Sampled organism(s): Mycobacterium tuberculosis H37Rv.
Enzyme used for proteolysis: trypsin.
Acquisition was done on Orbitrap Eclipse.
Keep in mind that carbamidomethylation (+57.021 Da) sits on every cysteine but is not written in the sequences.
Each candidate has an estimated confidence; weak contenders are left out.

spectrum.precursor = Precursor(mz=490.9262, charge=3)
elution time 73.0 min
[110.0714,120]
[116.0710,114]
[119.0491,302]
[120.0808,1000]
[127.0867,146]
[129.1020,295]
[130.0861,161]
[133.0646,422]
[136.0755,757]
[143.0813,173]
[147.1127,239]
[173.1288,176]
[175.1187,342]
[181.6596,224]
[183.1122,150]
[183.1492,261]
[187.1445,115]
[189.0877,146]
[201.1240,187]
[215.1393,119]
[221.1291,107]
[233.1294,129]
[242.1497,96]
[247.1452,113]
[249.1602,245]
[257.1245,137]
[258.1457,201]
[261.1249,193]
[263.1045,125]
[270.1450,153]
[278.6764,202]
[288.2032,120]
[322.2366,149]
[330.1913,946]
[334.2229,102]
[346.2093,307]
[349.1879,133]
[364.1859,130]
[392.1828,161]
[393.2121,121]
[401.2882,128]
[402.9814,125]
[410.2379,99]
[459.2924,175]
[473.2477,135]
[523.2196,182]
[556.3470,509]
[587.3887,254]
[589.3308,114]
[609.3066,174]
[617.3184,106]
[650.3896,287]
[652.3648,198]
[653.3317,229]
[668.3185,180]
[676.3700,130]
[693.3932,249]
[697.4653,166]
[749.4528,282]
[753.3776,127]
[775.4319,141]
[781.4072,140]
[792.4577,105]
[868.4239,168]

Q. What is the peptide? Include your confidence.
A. KTYPYFDPIAQK (99%)

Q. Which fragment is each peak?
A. {"120.08": "immonium F", "129.10": "y1-H2O", "130.09": "y1-NH3", "136.08": "immonium Y", "147.11": "y1", "258.15": "y2-NH3", "278.68": "y5 2+", "346.21": "y3", "393.21": "b3", "410.24": "internal-PIAQ", "459.29": "y4", "523.22": "internal-PYFD", "556.35": "y5", "653.33": "b5"}

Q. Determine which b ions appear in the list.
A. b3 and b5.

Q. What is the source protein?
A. Probable conserved membrane protein (Rv0227c, P96409), residues 166 to 177.

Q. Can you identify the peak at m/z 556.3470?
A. Ion y5 is the peak at m/z 556.3470: the last 5 residues (PIAQK), charge 1+.